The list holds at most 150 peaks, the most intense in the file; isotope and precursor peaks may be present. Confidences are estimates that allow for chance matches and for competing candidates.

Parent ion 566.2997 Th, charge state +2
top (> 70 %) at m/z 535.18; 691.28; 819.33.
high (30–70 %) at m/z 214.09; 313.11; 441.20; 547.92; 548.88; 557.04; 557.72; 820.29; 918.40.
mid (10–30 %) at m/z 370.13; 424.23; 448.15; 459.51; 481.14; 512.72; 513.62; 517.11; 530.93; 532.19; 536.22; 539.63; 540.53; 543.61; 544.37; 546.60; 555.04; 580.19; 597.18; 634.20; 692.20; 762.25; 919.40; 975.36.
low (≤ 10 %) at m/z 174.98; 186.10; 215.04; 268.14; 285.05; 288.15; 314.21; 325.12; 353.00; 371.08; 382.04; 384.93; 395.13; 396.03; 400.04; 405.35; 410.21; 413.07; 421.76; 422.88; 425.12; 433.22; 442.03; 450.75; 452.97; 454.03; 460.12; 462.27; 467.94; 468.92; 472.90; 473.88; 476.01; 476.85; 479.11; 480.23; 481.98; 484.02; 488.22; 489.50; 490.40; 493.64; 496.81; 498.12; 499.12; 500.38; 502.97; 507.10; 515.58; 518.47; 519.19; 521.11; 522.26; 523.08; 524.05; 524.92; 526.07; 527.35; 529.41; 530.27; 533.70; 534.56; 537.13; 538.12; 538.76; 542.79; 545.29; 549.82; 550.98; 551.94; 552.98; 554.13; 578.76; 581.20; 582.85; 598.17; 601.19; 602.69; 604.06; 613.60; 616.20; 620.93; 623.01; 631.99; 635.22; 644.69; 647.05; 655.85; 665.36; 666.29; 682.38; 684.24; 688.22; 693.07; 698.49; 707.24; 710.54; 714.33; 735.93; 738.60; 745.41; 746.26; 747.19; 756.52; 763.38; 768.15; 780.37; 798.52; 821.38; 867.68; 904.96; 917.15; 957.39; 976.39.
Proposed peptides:
#1 [Carbamidomethyl]-VGVGAGVSC[Carbamidomethyl]LR [85%]
Mods: carbamidomethylation on the N-terminus and carbamidomethylation on C9
Precursor error: -1.6 ppm
Bond coverage: 10 of 10
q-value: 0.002
Observed mass: 1130.585 Da
Stretches of unproven order: none
Ions assigned:
ion	m/z
y1	174.98
b2	214.09
y2	288.15
b3	313.11
b4	370.13
b4 iso1	371.08
b5	441.20
b5 iso1	442.03
y3	448.15
y9(2+)	460.12
b6-H2O	480.23
b6	498.12
y4-H2O	517.11
y4	535.18
y4 iso1	536.22
parent-H2O(2+)	557.04
b7	597.18
b7 iso1	598.17
y5	634.20
y5 iso1	635.22
b8-H2O	666.29
b8	684.24
y6	691.28
y6 iso1	692.20
y7	762.25
y7 iso1	763.38
y8	819.33
y8 iso1	820.29
y9	918.40
y9 iso1	919.40
y10	975.36
y10 iso1	976.39

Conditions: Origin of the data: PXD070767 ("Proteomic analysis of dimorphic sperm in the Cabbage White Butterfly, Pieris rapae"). Species sampled: Pieris rapae rapae. Sample details: health: wild-caught adult male. The sample was digested using trypsin. Instrument and fragmentation method: Orbitrap Fusion Lumos, CID. Fragment m/z values are accurate only to about 0.5.